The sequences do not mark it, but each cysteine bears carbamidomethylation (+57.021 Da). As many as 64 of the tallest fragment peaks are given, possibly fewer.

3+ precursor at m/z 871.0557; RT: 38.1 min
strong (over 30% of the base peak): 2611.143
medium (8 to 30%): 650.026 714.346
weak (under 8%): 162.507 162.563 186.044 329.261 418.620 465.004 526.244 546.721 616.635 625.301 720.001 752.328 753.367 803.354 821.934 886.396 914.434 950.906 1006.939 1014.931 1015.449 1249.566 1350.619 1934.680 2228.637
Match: [-17.0265]-QDEVKQEYEETPTHAEPQGEQR (probable)
Modifications: cyclisation to pyroglutamate on the N-terminus
Molecular formula: C109H163N31O44
Calculated mass: 2610.1470 Da
Precursor mass error: -0.7 ppm
Backbone bonds with an ion: 8 of 21
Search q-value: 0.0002
Source protein: Heterogeneous nuclear ribonucleoprotein U-like protein 1 (LOC113049740, A0A6P6KAI5)
Location: 169-190
Precursor neutral mass: 2610.145 Da
Order taken from the database: Q1-K5, Y8-E10, P12-T13, A15-E16, P17-R22
Assignments:
2611.143,precursor
714.346,y(6)
914.434,y(8)
1350.619,y(12)
625.301,y(11)^2
1249.566,y(11)
886.396,y(15)^2
1014.931,y(17)^2
950.906,y(16)^2
526.244,y(9)^2

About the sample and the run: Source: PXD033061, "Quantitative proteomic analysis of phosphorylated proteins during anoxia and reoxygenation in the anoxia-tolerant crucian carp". Sample organism: Carassius carassius. The sample: material: brain; extract: phosphopeptides (TiO2 enrichment). The proteins had been digested by trypsin. Instrument: Q Exactive.